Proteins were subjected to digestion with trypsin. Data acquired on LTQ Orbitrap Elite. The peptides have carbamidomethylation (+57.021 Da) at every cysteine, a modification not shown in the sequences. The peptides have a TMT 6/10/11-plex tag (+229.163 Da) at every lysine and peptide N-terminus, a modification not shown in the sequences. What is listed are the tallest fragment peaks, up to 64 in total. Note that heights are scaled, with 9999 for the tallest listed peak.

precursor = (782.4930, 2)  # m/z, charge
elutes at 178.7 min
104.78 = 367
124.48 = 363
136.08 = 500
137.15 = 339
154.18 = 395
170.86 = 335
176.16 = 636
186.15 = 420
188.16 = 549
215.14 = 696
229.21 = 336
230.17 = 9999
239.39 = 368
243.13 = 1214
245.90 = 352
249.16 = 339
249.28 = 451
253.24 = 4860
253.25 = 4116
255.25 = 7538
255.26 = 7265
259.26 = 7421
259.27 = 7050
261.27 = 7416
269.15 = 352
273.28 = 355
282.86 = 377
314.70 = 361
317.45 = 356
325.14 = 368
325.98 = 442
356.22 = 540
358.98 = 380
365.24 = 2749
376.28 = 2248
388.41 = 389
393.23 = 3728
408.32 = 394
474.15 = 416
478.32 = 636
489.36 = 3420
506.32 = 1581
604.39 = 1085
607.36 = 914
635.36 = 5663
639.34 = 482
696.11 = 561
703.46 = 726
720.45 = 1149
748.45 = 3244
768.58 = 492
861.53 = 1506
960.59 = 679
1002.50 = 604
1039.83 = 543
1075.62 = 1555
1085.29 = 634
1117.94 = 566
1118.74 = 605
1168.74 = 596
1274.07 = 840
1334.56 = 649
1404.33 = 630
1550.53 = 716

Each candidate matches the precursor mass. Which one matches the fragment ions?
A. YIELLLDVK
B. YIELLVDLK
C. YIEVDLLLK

B

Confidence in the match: very strong, 99%
Assignments: tag ion = 230.17, b3+ = 635.36, b1+ = 393.23, y2+ = 489.36, b4+ = 748.45, a1+ = 365.24, y1+ = 376.28, b2+ = 506.32, b7+ = 1075.62, b5+ = 861.53, a4+ = 720.45, y3+ = 604.39, a3+ = 607.36, y4+ = 703.46, b6+ = 960.59, a2+ = 478.32, int IEL = 356.22, Y immonium = 136.08